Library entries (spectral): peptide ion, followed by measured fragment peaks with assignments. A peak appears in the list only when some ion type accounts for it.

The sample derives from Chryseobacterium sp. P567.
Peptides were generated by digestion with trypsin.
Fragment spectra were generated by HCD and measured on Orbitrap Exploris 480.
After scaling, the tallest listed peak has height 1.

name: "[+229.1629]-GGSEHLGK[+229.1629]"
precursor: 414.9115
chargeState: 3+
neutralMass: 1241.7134
mz_values: [110.07,223.16,230.17,251.15,267.11,340.17,342.22,344.21,349.18,376.28,403.25,413.23,431.24,433.30,532.29,542.28,546.38,560.29,669.35,683.44,697.35]
intensity_values: [1.00,0.03,0.08,0.02,0.01,0.03,0.04,0.02,0.23,0.06,0.04,0.02,0.10,0.64,0.23,0.03,0.33,0.73,0.05,0.02,0.10]
assignment: ["H immonium","internal HL-CO","tag ion","internal HL","internal EH","b5-H2O++","y4++","b2","b5++","y1","a3","b3-H2O","b3","y2","a4","b4-H2O","y3","b4","a5","y4","b5"]
ID confidence: 0.99

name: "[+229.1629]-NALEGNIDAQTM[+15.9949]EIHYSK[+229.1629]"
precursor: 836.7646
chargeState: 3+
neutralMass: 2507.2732
mz_values: [110.07,229.12,230.17,249.09,251.15,273.13,301.13,344.21,376.28,378.13,382.22,415.25,438.76,463.31,528.33,626.37,657.38,714.40,763.43,800.45,815.43,815.76,828.44,831.09,876.51,941.52,1005.56,1056.55,1088.59,1127.59,1189.64,1255.65,1356.70,1568.78]
intensity_values: [0.45,0.05,0.32,0.06,0.04,0.07,0.08,0.13,0.22,0.08,0.36,0.20,0.05,0.80,0.28,1.00,0.34,0.15,0.84,0.06,0.18,0.33,0.46,0.07,0.19,0.23,0.14,0.49,0.11,0.30,0.12,0.17,0.05,0.08]
assignment: ["H immonium","internal ID","tag ion","internal TM[+15.9949]","internal IH","internal HY-CO","internal HY","b1","y1","internal TM[+15.9949]E","y4++","b2","y5++","y2","b3","y3","b4","b5","y4","a6","precursor-CH4SO+++","precursor-CH4SO+++ isotope","b6","precursor-NH3+++","y5","b7","y6","b8","y7-CH4SO","b9","y8-CH4SO","b10","b11","b13-CH4SO"]
ID confidence: 0.99